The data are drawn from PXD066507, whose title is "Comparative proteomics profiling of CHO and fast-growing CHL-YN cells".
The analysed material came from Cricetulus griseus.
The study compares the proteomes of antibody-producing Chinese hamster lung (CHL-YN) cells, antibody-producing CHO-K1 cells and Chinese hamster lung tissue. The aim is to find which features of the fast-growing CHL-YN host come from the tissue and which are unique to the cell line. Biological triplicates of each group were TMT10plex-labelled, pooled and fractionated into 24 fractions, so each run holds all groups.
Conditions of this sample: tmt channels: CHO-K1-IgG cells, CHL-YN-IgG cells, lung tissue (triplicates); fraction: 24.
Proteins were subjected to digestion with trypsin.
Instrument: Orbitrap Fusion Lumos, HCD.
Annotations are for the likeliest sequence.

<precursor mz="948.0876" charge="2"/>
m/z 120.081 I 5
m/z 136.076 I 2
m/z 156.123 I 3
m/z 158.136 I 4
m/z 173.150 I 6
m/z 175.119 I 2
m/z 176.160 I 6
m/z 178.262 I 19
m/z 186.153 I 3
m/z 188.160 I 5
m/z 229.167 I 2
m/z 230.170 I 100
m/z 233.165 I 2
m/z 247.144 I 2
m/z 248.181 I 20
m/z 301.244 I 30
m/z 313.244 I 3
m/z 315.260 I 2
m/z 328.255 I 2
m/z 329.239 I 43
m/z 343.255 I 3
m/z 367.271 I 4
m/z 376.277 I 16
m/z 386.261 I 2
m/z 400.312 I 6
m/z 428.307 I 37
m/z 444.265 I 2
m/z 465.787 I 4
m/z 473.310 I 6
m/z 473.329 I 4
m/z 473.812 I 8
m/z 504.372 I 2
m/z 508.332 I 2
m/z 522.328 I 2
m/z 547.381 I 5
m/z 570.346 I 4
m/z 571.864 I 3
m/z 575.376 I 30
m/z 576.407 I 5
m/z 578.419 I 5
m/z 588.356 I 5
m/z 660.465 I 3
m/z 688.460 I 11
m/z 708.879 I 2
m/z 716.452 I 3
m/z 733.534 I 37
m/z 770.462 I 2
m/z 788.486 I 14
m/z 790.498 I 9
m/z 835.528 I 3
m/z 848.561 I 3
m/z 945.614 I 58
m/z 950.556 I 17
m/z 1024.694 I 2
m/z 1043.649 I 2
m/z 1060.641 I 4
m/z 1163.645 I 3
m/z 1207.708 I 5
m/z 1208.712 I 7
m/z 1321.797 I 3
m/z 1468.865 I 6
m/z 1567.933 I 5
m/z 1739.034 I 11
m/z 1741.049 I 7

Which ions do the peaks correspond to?
376.277 -> y1 +K(tmt) | 733.534 -> y2 +K(tmt) | 848.561 -> y3 +D | 945.614 -> y4 +P | 1060.641 -> y5 +D | 1207.708 -> y6 +F | 329.239 -> b1 +(tmt)-V | 428.307 -> b2 +V | 575.376 -> b3 +F | 688.460 -> b4 +I | 835.528 -> b5 +F | 950.556 -> b6 +D | 301.244 -> a1 | 400.312 -> a2 | 547.381 -> a3 | 660.465 -> a4 | 247.144 -> internal-VF | 570.346 -> internal-PDK(tmt) | 120.081 -> Imm-F | 230.170 -> tag ion

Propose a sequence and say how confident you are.
(tmt)-VVFIFDPDK(tmt)K(tmt) (prob. 0.99)

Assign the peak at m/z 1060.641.
The ion at m/z 1060.641 is y5, corresponding to the last 5 residues (DPDKK), charge 1+.

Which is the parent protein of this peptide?
Peroxiredoxin-6 (H671_5g14835, A0A061HYZ1), residues 140 to 149; number of other genes with the same peptide: 1.